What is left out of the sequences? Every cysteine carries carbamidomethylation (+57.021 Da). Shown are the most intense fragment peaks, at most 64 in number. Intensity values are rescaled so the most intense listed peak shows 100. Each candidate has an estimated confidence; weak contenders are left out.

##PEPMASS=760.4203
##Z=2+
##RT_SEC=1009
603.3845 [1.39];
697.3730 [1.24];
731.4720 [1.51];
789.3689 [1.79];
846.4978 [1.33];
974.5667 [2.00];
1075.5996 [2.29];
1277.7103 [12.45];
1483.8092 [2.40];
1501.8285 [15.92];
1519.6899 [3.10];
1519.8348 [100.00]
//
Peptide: EITTTQDKNTIKK
ID confidence: near certain
Mods: none; Theoretical neutral mass: 1518.8253 Da; Intensity explained: 84%; Bond coverage: 6 of 12; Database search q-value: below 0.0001
Assigned peaks: precursor = 1519.8348, y11 = 1277.7103, y9 = 1075.5996, y8 = 974.5667, b7 = 789.3689, y6 = 731.4720, y5 = 603.3845, y7 = 846.4978

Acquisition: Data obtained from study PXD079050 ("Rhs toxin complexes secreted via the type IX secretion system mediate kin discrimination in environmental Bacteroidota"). Material from Chryseobacterium nematophagum was analysed. Experimental condition: material: culture supernatant (secreted proteins); time: overnight culture; extract: TCA precipitation. Digestion of the proteins employed trypsin. Instrument | timsTOF HT.